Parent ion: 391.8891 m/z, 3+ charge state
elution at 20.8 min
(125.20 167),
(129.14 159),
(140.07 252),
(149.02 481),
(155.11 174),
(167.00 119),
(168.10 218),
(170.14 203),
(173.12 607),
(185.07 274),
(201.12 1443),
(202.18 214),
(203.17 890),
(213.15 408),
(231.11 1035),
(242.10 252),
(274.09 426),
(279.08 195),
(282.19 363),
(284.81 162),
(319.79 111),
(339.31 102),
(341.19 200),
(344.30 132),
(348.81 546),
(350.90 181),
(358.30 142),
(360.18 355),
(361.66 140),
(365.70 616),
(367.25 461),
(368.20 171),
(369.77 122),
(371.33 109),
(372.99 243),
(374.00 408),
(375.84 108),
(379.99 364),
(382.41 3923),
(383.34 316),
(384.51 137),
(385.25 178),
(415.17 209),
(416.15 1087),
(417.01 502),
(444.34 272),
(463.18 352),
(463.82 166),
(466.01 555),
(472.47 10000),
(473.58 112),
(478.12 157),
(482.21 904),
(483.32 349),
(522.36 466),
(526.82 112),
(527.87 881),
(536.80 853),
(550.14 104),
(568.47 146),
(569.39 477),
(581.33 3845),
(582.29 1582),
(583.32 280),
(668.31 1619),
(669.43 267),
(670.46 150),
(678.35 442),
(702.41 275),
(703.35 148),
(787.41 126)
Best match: TELKEEGIVR
Reliability: confident, 99%
Molecular formula: C50H88N14O18
Error: +4.6 ppm
Explained intensity: 39%
Bonds covered: 6 of 9
Residues the ladder does not order: G7-I8, V9-R10
Matched peaks:
472.47 → y8++
416.15 → y7++
231.11 → b2
203.17 → a2
527.87 → y9-H2O++
536.80 → y9++
365.70 → b6++
274.09 → y2
213.15 → b2-H2O
702.41 → y6
444.34 → y4
703.35 → y6 isotope

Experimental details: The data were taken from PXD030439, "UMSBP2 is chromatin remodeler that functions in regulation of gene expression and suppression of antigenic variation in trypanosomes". Taxonomy: Trypanosoma brucei. The study examines whether the Trypanosoma brucei zinc-finger protein UMSBP2 acts as a chromatin remodeler. Proteins binding UMSBP2 were captured from cell lysate on an affinity column carrying UMSBP2, eluted with high salt, separated by SDS-PAGE, and gel bands were identified by LC-MS/MS. The sample: material: cell lysate; treatment: affinity pull-down with TbUMSBP2 bait; extract: high-salt eluate, SDS-PAGE gel band, tryptic digest. The peptides come from proteins digested with trypsin. The fragmentation method was CID, and the measurements were made on LTQ Orbitrap. Low-resolution MS/MS; allow 0.5 m/z on fragment masses.